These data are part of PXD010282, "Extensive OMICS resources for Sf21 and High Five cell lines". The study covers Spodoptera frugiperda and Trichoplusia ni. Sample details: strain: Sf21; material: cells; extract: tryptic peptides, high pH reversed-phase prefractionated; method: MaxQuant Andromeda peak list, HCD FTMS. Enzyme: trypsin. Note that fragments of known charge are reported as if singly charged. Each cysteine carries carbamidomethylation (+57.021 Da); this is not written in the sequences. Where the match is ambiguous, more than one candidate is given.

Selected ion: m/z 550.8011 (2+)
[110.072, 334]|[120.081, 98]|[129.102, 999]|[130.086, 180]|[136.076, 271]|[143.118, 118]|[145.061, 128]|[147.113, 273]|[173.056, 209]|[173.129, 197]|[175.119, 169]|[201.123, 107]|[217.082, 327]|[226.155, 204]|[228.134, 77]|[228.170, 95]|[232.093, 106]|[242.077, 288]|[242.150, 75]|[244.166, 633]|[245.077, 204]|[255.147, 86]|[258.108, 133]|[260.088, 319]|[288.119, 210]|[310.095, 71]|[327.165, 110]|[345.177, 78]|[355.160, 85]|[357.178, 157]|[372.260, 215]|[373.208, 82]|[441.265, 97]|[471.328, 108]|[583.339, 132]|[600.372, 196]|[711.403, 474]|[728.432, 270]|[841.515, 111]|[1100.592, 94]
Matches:
1. N(deam)GSLQEVKPK [0.98]
PTMs: deamidation on N1
Molecular formula: C47H81N13O17
Error: +0.3 ppm
Explained intensity: 71%
Bond coverage: 8 of 9
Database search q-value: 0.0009
Species: Spodoptera frugiperda
Neutral mass: 1099.588 Da
Peak assignments: 129.102 = y1-H2O | 244.166 = y2 | 711.403 = y6-NH3 | 260.088 = b3 | 242.077 = b3-H2O | 147.113 = y1 | 728.432 = y6 | 372.260 = y3 | 173.056 = b2 | 226.155 = y2-H2O | 173.129 = int SL-CO | 600.372 = y5 | 130.086 = y1-NH3 | 357.178 = int QEV | 258.108 = int QE | 583.339 = y5-NH3 | 145.061 = a2 | 841.515 = y7 | 471.328 = y4 | 201.123 = int SL | 232.093 = a3 | 228.170 = int VK | 1100.592 = parent | 355.160 = b4-H2O | 242.150 = int LQ